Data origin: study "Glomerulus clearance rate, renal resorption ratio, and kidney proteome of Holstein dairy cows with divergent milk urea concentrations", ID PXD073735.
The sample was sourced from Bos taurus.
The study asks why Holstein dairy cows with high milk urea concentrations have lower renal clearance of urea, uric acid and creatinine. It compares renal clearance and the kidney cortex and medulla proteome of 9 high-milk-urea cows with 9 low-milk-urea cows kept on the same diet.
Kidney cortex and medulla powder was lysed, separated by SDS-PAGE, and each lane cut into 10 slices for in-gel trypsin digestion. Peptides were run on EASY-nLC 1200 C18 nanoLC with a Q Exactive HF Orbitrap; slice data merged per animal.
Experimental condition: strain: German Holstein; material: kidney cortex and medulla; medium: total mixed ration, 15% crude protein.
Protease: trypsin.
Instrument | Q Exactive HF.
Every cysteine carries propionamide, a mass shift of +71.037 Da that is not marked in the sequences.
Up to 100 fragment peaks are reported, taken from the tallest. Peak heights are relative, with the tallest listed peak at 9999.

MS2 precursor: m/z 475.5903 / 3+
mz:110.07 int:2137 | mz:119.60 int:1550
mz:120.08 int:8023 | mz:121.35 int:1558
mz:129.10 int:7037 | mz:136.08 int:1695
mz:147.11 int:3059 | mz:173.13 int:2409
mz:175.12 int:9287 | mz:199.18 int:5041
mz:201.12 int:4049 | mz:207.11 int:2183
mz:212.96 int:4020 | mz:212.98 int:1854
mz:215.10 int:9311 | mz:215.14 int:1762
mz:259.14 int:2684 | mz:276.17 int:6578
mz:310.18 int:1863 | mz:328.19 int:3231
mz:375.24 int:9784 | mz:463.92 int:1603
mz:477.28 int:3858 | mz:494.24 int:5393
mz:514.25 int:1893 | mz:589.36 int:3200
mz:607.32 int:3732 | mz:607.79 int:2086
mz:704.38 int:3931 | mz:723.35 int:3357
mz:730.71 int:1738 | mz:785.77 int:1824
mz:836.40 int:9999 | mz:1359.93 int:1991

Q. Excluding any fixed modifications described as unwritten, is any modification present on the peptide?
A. No modifications to list.

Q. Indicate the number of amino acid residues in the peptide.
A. The peptide is 12 residues long.

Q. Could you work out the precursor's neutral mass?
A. It comes to 1423.749 Da, via (m/z − 1.00728) × 3.

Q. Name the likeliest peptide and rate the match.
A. KMSFLNDLTVTR (confidence 0.99)

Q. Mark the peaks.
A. 120.08 [immonium F], 173.13 [int TV-CO], 175.12 [y(1)+], 201.12 [int TV], 215.14 [int LT], 259.14 [y(2)-NH3+], 276.17 [y(2)+], 375.24 [y(3)+], 494.24 [b(4)+], 589.36 [y(5)+], 607.32 [b(5)+], 836.40 [b(7)+]

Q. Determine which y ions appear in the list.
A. y1, y2, y3 and y5.

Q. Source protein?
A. Adipocyte plasma membrane-associated protein (APMAP, Q3T0E5), residues 195 to 206.